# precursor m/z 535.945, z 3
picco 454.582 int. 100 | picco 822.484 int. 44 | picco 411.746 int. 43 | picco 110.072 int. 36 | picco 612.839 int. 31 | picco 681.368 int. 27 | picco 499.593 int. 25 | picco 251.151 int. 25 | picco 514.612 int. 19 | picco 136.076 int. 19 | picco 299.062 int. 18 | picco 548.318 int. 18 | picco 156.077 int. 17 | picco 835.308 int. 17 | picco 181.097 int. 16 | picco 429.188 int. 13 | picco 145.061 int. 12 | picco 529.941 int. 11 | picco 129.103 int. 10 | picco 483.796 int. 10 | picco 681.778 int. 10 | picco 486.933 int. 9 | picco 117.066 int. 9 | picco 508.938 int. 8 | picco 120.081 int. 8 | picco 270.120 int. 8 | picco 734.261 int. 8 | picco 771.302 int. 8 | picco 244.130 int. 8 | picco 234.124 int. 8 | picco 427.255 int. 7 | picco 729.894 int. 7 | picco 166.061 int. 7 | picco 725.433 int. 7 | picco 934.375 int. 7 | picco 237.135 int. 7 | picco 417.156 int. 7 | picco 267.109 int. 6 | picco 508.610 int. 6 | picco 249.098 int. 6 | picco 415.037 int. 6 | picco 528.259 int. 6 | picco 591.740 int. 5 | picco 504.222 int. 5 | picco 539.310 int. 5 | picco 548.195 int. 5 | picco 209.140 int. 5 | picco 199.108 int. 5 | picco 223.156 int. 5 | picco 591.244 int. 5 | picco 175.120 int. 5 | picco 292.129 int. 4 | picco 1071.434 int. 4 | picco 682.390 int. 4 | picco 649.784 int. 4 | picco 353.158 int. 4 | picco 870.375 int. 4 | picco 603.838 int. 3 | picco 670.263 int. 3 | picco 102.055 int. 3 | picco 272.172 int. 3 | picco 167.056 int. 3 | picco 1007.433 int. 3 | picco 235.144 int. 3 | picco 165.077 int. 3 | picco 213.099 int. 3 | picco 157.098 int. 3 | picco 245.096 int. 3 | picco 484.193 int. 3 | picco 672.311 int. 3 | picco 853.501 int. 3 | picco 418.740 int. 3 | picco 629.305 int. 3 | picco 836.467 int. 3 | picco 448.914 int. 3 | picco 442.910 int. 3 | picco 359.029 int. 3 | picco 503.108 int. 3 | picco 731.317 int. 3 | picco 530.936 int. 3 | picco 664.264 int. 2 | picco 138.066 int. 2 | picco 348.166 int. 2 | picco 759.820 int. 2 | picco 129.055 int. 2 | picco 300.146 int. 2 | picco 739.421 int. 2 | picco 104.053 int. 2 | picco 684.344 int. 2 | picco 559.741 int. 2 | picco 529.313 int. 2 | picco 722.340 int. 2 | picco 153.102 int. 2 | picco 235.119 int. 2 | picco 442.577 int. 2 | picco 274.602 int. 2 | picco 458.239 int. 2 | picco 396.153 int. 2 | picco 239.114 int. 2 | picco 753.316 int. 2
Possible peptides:
#1 M(ox)PHEELPSLQRPR (secure, 99%)
Modified residues: oxidation on M1 | Molecular formula: C68H112N22O21S | Intensity explained: 39% | Bonds covered: 8 of 12 | Source protein: Ras GTPase-activating-like protein IQGAP2 (IQGAP2, Q13576) | Neutral mass: 1604.813 Da | Order not fixed by the main ion series: P7-R11
Fragment ions: 102.055 imm E, 104.053 imm M, 110.072 imm H, 175.120 y1, 181.097 b2-64, 245.096 b2, 272.172 y2, 396.153 int. HEE, 418.740 y7-17^2+, 427.255 y7^2+, 454.582 y11^3+, 483.796 y8^2+, 486.933 y12^3+, 514.612 prec-64^3+, 529.941 prec-18^3+, 539.310 y4-17, 548.318 y9^2+, 603.838 y10-18^2+, 612.839 y10^2+, 681.368 y11^2+, 729.894 y12^2+, 739.421 y6-17, 836.467 y7-17, 853.501 y7

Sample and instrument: The material is from Homo sapiens. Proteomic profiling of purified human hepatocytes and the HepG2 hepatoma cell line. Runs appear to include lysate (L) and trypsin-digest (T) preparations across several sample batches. Recorded for this sample: method: Q Exactive, LC-MS/MS. The protease used was trypsin. Fragmentation: HCD.